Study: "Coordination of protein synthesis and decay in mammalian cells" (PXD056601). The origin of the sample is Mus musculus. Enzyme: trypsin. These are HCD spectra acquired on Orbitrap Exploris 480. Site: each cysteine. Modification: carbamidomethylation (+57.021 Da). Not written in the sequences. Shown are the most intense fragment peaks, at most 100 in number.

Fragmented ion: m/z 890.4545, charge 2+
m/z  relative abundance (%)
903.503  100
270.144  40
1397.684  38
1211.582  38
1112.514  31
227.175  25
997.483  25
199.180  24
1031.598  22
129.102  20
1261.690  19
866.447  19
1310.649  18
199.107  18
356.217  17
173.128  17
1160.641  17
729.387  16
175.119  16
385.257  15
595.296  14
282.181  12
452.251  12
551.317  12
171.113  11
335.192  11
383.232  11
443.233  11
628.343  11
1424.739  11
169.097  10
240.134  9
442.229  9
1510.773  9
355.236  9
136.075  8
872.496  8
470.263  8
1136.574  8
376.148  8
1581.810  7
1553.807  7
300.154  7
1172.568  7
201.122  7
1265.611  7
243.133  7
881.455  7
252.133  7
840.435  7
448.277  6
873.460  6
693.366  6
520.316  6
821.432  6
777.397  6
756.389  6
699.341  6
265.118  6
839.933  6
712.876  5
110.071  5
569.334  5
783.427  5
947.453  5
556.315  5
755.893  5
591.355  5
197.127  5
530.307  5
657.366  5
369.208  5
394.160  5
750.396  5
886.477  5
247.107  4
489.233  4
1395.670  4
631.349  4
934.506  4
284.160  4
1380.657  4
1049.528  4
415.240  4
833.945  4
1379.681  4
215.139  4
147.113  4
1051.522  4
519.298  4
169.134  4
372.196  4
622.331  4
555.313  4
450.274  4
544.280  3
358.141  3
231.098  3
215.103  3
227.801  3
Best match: TPALSVVDMHTGGEPLR (0.99)
Chemical formula: C76H126N22O25S
Calculated monoisotopic mass: 1778.8985 Da
Explained intensity: 47%
Cleavages seen: 13 of 16
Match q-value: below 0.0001
Measured neutral mass: 1778.894 Da
Order not shown by the fragments: G12-E14, P15-L16
Annotation: 110.07: immonium H | 169.10: PA internal | 171.11: a2 | 173.13: LS-CO internal | 175.12: y1 | 199.11: b2 | 201.12: LS internal | 215.10: VD internal | 252.13: b3-H2O | 270.14: b3 | 282.18: PAL internal | 355.24: a4 | 383.23: b4 | 385.26: y3 | 452.25: b5-H2O | 470.26: b5 | 551.32: b6-H2O | 569.33: b6 | 628.34: y6 | 699.34: y13 2+ | 729.39: y7 | 755.89: y14 2+ | 756.39: y14 2+ isotope | 783.43: b8 | 839.93: y16 2+ | 840.44: y16 2+ isotope | 866.45: y8 | 881.46: precursor-H2O 2+ | 997.48: y9 | 1051.52: b10 | 1112.51: y10 | 1211.58: y11 | 1310.65: y12 | 1379.68: y13-H2O | 1380.66: y13-NH3 | 1395.67: b14 | 1397.68: y13 | 1510.77: y14 | 1581.81: y15
Apparently also in the isolation window: LLEYTEKPLYQNLR, 2+, precursor 890.49. Ions: 227.18: b2 | 356.22: b3 | 530.31: y4 | 693.37: y5 | 903.50: y7 | 1031.60: y8 | 1160.64: y9 | 1261.69: y10